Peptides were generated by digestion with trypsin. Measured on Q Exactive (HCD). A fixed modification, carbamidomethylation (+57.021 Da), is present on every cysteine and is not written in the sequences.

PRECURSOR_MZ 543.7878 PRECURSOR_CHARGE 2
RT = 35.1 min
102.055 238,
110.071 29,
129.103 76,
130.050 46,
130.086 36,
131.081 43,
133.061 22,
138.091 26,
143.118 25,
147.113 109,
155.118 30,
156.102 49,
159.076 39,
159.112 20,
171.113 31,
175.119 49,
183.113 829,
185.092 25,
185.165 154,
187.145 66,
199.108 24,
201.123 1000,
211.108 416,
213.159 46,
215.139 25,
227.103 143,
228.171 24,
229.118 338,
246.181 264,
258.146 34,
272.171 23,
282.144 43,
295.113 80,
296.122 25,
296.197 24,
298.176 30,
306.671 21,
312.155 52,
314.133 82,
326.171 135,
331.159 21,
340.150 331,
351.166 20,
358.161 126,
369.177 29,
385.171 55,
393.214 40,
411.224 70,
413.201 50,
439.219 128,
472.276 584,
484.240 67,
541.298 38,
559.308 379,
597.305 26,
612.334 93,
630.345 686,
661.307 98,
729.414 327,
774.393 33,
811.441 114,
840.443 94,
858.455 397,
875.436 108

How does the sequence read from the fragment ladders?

A neutral mass of 1085.561 Da follows from the precursor at m/z 543.7878 with charge 2+.

y series from the C-terminal end, starting value H2O + H+ (19.018):
y1 147.113: +128.095 = K
y2 246.181: +99.068 = V
y4 472.276: +226.095 = a gap (could be E + P, in either order)
y5 559.308: +87.032 = S
y6 630.345: +71.037 = A
y7 729.414: +99.069 = V
y8 858.455: +129.041 = E
Subtracting the last y ion from MH+: 228.11 = a gap (could be D + L/I, or E + V, in either order)

b series from the N-terminal end, starting value H+ (1.007):
b2 229.118: +228.111 = a gap (could be D + L/I, or E + V, or M + P, in either order)
b3 358.161: +129.043 = E

Combined: <228.111>EVAS<226.095>VK. These steps give only the mass of each gap.

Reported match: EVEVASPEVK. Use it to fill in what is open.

EV accounts for the 228.111 gap (calc. 228.111).
PE accounts for the 226.095 gap (calc. 226.095).
Peptide mass: 1085.560 Da (calculated).

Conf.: 0.99
Fragment annotation:
| m/z | ion |
|---|---|
| 102.055 | a1 |
| 129.103 | y1-H2O |
| 130.086 | y1-NH3 |
| 131.081 | internal-AS-CO |
| 143.118 | internal-VA-CO |
| 147.113 | y1 |
| 159.076 | internal-AS |
| 171.113 | internal-VA |
| 185.092 | internal-SP |
| 199.108 | internal-PE-CO |
| 201.123 | a2 |
| 211.108 | b2-H2O |
| 227.103 | internal-PE |
| 228.171 | y2-H2O |
| 229.118 | b2 |
| 246.181 | y2 |
| 258.146 | internal-VAS |
| 296.122 | internal-SPE-H2O |
| 306.671 | y6-H2O++ |
| 314.133 | internal-SPE |
| 326.171 | internal-PEV |
| 340.150 | b3-H2O |
| 358.161 | b3 |
| 385.171 | internal-ASPE |
| 413.201 | internal-SPEV |
| 439.219 | b4-H2O |
| 472.276 | y4 |
| 541.298 | y5-H2O |
| 559.308 | y5 |
| 612.334 | y6-H2O |
| 630.345 | y6 |
| 729.414 | y7 |
| 840.443 | y8-H2O |
| 858.455 | y8 |